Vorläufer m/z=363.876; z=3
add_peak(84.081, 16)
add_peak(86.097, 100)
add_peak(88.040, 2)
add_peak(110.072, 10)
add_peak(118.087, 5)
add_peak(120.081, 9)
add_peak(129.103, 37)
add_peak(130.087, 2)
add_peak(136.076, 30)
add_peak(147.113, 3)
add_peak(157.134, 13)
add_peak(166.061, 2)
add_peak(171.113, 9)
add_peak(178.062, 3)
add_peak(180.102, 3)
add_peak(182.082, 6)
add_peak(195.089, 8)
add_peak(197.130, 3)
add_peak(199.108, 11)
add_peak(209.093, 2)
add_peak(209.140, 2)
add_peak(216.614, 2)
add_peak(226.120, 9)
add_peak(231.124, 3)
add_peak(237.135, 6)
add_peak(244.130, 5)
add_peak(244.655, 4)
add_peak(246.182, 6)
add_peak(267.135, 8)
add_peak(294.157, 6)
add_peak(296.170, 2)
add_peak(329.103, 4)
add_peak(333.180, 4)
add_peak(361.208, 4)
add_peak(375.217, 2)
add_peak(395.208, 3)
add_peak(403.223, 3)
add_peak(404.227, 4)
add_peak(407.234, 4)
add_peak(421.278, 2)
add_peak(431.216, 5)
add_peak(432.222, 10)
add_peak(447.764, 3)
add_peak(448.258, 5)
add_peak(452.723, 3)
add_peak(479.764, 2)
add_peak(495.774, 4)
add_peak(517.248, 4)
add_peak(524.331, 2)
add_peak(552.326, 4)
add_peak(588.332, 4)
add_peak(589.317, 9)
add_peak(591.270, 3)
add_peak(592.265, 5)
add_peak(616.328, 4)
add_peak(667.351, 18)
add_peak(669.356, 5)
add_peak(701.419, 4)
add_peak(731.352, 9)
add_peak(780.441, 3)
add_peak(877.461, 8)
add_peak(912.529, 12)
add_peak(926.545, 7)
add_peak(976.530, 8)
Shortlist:
1. IM[+15.9949]RVNVDKV - 0.95
Chemical formula: C46H84N14O14S | Monoisotopic mass: 1088.6012 Da | Explained intensity: 32% | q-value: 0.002 | Stretches of unproven order: M2-V6
Peak annotations: 84.081: K-NH3 immonium, 86.097: L/I immonium, 88.040: D immonium, 118.087: y1, 197.130: b2-CH4SO, 246.182: y2, 361.208: y3, 479.764: y8-H2O++, 780.441: b7-CH4SO, 912.529: y8-CH4SO, 976.530: y8

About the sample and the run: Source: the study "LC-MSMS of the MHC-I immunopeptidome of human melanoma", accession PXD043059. The origin of the sample is Homo sapiens. Conditions of this sample: extract: MHC class I immunoprecipitated peptides. The experiment did not involve protease digestion of the sample. Note that the instrument was orbitrap.